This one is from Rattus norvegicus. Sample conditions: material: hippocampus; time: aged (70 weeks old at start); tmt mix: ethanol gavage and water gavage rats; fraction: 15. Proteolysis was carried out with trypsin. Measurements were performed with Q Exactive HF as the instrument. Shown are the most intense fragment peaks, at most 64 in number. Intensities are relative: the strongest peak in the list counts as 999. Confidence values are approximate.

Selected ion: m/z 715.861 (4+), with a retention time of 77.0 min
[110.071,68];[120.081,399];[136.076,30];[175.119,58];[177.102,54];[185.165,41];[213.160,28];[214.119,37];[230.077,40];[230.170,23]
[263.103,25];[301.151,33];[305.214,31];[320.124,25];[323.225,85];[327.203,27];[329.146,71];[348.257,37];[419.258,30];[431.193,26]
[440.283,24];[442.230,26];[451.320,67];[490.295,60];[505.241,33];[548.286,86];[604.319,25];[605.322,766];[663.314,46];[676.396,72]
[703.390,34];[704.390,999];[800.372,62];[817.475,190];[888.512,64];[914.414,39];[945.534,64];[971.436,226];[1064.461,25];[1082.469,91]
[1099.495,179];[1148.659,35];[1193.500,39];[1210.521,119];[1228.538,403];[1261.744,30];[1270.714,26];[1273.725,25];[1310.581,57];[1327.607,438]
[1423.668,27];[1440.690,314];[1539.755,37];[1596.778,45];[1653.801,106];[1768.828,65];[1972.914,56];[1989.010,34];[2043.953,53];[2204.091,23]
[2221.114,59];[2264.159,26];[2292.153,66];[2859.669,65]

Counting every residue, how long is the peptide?
Length: 24 residues.

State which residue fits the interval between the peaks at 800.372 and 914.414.
The distance between the peaks is 114.042, which fits the residue mass of asparagine (N), 114.043.

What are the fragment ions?
b_4 at 704.390; b_3 at 605.322; y_11 at 1327.607; y_10 at 1228.538; Imm-F at 120.081; y_12 at 1440.690; y_8 at 971.436; b_5 at 817.475; y_9 at 1099.495; y_10-H2O at 1210.521; y_15 at 1653.801; y_9-NH3 at 1082.469; y_4 at 548.286; a_4 at 676.396; DGGV internal at 329.146; Imm-H at 110.071; y_16 at 1768.828; b_7 at 945.534; b_6 at 888.512; y_6 at 800.372; b_2 at 490.295; y_1 at 175.119; y_11-NH3 at 1310.581; y_18 at 1972.914; y_19 at 2043.953; y_5 at 663.314; y_14 at 1596.778; VI-CO internal at 185.165; DGG internal at 230.077; y_7 at 914.414; y_13 at 1539.755; GGV internal at 214.119; cleaved tag at 305.214; b_1 at 419.258; VI internal at 213.160; GGVI internal at 327.203; y_12-NH3 at 1423.668; FD internal at 263.103; GFD internal at 320.124

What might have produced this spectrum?
1. (tmtpro)-NADVIAGFDGGVIVEQGNHDELMR (99%)